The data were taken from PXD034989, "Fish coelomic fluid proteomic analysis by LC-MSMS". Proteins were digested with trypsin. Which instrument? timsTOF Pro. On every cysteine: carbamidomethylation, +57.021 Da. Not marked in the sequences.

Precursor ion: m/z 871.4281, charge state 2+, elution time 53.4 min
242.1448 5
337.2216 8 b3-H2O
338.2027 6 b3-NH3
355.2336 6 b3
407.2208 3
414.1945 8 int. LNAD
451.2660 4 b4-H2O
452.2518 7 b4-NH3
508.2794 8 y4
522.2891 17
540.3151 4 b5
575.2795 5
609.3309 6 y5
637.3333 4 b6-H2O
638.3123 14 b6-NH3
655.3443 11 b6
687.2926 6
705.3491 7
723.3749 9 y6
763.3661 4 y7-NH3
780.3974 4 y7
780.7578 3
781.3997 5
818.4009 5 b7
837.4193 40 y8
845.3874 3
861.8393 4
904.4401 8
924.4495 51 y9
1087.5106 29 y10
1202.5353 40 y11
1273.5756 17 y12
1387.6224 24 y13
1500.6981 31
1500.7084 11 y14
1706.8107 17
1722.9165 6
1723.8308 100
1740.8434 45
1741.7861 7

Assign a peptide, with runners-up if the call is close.
QILNADYSGGNTYLGR (firm)

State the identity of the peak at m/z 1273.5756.
The ion y12 gives the peak at m/z 1273.5756; it corresponds to the last 12 residues (ADYSGGNTYLGR), charge 1+.